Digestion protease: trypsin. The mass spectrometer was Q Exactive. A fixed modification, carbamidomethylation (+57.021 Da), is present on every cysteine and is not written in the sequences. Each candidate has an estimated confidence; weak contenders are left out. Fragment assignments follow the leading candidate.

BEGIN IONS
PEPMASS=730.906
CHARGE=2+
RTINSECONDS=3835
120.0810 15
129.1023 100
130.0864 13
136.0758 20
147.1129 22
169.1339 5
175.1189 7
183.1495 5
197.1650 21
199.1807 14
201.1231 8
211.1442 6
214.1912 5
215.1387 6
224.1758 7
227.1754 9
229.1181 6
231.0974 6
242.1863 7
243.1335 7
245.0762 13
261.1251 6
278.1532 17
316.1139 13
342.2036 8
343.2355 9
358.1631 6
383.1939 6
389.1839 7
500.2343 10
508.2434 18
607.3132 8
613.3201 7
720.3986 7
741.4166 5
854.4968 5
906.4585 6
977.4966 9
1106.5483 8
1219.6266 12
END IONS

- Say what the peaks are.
  147.1129 (y1), 278.1532 (y2), 508.2434 (y4), 607.3132 (y5), 720.3986 (y6), 906.4585 (y8), 977.4966 (y9), 1106.5483 (y10), 1219.6266 (y11), 242.1863 (b2), 741.4166 (b7), 854.4968 (b8), 129.1023 (y1-18), 130.0864 (y1-17), 261.1251 (y2-17), 389.1839 (y3-18), 224.1758 (b2-18), 214.1912 (a2)

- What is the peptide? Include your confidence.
  1. KIIEAADLVTEMK	99%